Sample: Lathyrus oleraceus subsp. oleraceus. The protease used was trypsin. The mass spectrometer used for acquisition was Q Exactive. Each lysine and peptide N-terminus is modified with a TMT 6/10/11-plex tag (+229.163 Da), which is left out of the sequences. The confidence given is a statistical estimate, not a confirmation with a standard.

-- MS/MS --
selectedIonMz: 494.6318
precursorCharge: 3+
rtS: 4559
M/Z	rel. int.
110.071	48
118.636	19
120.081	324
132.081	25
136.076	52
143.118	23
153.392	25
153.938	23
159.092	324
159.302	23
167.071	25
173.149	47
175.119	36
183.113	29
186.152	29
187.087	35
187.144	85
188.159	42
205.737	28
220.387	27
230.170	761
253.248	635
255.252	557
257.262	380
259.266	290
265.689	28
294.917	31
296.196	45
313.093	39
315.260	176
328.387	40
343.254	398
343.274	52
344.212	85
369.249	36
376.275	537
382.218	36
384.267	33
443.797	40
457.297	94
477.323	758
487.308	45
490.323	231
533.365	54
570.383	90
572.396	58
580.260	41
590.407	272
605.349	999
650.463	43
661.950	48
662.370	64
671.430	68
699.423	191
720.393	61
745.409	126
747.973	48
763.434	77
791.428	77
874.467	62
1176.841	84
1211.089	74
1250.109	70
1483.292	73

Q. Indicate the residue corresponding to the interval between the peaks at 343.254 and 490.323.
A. With a residue mass of 147.068, phenylalanine (F) matches the gap of 147.069.

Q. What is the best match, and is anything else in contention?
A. {"IFDWTLTK": 0.99}

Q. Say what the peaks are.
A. 120.081: F immonium; 159.092: W immonium; 230.170: whole tag; 315.260: a1; 343.254: b1; 376.275: y1; 477.323: y2; 490.323: b2; 572.396: y3-H2O; 590.407: y3; 605.349: b3; 763.434: a4; 791.428: b4; 874.467: b5-H2O